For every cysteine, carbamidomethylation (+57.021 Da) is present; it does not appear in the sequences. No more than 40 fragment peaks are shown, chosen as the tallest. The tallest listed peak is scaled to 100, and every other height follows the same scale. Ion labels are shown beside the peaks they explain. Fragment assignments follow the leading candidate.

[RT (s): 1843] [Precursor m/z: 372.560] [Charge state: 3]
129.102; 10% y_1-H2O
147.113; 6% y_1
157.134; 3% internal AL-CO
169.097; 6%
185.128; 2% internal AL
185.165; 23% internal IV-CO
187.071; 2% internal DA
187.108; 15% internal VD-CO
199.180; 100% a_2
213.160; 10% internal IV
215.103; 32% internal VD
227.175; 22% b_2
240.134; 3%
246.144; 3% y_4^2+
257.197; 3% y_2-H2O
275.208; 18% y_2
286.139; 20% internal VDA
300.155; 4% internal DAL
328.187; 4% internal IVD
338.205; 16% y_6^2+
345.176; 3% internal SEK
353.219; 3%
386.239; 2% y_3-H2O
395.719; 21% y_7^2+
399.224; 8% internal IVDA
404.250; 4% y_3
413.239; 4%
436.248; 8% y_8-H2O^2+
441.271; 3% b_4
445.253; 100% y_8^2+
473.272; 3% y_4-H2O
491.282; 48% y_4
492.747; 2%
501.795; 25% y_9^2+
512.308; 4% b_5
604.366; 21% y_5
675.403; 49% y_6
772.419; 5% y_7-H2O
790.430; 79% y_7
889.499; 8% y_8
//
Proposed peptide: LIVDALSEKK (high, 99%)
Modified residues: none
Formula: C50H90N12O16
Bond coverage: 9 of 9
Neutral mass: 1114.658 Da
Residues whose order the peaks leave open: none

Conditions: Sample details: run type: standard. For these spectra the fragmentation method was HCD. The sample consists of synthetic peptides.